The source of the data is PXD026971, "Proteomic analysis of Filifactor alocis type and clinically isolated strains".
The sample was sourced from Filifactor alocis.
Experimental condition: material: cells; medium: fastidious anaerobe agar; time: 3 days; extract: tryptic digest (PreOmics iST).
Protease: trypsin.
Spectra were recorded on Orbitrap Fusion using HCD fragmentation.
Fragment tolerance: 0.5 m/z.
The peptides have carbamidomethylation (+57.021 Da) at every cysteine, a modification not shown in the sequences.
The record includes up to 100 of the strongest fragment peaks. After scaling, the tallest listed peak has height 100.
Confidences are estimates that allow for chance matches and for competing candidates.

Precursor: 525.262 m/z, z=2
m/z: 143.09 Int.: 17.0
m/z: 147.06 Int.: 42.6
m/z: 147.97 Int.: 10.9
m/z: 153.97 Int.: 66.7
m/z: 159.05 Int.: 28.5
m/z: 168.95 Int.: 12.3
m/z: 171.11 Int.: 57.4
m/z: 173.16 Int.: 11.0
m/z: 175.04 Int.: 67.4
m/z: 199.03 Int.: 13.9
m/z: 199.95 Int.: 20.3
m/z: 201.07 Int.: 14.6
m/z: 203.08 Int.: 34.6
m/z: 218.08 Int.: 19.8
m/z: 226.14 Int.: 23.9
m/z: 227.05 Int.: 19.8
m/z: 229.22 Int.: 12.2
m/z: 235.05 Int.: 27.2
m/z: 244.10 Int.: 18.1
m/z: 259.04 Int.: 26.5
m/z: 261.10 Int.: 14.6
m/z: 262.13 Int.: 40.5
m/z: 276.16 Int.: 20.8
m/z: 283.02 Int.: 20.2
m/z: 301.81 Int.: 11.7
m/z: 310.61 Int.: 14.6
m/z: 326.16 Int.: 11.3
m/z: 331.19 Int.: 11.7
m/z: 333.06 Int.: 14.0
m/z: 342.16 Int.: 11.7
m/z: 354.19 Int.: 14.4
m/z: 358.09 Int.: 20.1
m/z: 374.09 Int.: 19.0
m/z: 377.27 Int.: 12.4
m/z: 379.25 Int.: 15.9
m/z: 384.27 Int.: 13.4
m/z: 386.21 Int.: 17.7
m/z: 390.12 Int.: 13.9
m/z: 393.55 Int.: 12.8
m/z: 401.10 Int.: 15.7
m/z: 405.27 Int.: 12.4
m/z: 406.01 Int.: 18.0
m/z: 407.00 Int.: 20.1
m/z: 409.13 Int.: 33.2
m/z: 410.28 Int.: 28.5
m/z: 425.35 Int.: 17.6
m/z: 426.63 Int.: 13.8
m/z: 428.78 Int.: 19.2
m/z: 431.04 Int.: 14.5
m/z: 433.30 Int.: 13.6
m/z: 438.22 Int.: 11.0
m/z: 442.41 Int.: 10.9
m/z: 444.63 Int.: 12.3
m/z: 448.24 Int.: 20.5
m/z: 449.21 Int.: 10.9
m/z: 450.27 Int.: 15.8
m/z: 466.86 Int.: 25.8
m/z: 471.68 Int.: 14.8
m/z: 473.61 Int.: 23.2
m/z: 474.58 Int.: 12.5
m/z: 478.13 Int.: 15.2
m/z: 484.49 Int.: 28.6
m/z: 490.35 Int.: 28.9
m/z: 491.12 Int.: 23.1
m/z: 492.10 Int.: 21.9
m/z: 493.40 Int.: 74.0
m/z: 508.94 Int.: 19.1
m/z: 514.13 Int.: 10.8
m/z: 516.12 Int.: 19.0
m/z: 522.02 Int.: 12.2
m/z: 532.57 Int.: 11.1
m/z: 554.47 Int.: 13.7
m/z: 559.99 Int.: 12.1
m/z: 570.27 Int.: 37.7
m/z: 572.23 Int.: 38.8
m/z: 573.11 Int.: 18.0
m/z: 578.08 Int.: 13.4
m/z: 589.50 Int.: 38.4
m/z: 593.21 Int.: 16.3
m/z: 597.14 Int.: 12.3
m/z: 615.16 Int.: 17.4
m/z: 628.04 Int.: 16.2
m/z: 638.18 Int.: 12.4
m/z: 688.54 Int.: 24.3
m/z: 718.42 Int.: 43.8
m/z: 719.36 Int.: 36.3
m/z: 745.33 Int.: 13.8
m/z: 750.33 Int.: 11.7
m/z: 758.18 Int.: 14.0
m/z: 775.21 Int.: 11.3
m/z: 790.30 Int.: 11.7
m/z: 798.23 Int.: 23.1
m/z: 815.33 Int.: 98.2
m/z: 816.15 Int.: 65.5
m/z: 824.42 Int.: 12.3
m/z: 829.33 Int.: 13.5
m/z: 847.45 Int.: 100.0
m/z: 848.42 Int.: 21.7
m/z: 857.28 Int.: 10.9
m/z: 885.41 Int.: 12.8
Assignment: AMEEVLTEK
Probability: 0.98
Modifications: none | Theoretical neutral mass: 1048.5111 Da | Intensity explained: 19% | Bond coverage: 7 of 8 | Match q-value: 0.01 | Source protein: Ribosome hibernation promoting factor (hpf, D6GT75) | Location: 15-23 | Species: Filifactor alocis | Measured neutral mass: 1048.509 Da
Ion assignments:
147.06,y(1)
175.04,a(2)
203.08,b(2)
276.16,y(2)
377.27,y(3)
490.35,y(4)
589.50,y(5)
718.42,y(6)
847.45,y(7)
848.42,y(7)+i
885.41,b(8)-H2O